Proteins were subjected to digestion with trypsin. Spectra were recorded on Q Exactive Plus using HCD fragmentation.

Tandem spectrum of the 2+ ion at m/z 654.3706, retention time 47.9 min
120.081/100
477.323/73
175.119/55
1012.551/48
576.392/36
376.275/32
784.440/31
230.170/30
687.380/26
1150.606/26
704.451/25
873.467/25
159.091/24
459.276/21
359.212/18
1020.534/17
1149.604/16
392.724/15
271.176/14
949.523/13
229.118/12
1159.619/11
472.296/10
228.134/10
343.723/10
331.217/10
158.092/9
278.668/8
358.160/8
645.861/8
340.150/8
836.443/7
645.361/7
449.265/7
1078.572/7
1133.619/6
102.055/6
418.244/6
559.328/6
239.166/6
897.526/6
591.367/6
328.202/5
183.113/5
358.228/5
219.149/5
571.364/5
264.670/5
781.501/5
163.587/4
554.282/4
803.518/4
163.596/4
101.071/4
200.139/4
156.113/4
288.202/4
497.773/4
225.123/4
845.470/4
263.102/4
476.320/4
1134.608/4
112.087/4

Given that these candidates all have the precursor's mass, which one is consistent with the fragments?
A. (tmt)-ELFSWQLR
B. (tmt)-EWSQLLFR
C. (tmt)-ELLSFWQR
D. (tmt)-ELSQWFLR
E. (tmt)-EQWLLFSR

D. The b and y ions that match come to 8 for A, 5 for B, 6 for C, 10 for D and 4 for E.

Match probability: 0.99
Interpreted peaks:
101.07	imm(Q)
102.06	imm(E)
112.09	imm(R-NH3)
120.08	imm(F)
158.09	y1-NH3
159.09	imm(W)
175.12	y1
230.17	intact tag
271.18	y2-NH3
288.20	y2
331.22	a1
359.21	b1
418.24	y3-NH3
472.30	b2
559.33	b3
645.36	prec-H2O^2
645.86	prec-NH3^2
836.44	y6
845.47	a5
873.47	b5
949.52	y7
1020.53	b6
1133.62	b7
Apparently also in the isolation window: (tmt)-QTPVELDFVQVTK(tmt) (3+, m/z 654.72): y1 376.28, b2 459.28, y2 477.32, y3 576.39, y4 704.45, b5 784.44, y5 803.52, b6 897.53, b7 1012.55, b8 1159.62